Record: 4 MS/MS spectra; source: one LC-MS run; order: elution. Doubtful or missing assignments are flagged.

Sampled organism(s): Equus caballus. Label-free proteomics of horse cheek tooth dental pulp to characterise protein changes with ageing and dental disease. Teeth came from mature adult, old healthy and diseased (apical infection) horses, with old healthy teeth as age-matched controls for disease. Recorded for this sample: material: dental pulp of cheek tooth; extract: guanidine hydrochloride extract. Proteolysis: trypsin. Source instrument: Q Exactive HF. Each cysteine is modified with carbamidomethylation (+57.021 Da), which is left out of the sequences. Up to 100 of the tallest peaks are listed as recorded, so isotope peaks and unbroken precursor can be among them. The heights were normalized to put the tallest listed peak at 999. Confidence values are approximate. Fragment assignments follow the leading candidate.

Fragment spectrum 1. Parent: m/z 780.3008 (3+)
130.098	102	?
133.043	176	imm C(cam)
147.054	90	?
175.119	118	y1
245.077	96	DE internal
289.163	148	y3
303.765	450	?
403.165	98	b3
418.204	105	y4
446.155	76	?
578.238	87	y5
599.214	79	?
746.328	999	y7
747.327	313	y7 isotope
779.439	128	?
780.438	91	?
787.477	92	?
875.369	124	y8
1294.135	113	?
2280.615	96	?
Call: LECIDNDECADEEPACEGGR
Certainty: good, 90%
Not ruled out: none

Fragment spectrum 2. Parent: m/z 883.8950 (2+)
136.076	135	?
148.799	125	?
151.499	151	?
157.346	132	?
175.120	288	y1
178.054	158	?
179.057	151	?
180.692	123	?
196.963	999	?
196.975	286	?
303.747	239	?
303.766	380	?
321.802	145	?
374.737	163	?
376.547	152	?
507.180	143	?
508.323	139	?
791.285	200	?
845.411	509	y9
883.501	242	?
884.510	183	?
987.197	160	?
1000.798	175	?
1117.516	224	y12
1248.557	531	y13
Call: GEQGFMGNTGPTGSVGDR
Certainty: tentative, 60%
Not ruled out: something else [tentative, 40%]

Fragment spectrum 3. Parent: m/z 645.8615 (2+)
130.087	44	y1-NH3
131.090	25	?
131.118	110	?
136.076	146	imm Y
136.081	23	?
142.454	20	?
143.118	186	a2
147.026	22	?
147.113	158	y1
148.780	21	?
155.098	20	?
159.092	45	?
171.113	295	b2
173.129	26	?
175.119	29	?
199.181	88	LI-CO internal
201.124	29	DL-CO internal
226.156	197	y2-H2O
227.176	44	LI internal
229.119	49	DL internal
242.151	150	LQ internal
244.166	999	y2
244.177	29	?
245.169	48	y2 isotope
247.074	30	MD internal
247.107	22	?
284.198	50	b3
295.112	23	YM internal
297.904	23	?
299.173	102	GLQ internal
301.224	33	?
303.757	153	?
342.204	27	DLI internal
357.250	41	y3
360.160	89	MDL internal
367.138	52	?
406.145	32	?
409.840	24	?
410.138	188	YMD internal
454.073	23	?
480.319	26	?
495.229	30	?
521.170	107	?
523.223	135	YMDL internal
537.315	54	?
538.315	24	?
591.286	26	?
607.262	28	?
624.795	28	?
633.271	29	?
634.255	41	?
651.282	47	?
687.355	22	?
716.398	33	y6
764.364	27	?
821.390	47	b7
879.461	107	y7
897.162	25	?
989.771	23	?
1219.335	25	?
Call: LGLQYMDLIPK
Certainty: firm, 99%
Not ruled out: none

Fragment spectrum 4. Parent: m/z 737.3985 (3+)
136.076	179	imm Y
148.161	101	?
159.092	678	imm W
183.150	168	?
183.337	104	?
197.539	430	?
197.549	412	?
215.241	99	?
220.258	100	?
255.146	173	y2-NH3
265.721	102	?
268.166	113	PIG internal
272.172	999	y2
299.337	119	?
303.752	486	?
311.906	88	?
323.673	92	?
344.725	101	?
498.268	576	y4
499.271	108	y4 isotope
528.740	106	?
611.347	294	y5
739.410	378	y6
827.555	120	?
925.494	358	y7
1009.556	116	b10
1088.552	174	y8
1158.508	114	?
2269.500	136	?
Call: SAGWNIPIGLLYWQLPEPR
Certainty: good, 90%
Not ruled out: none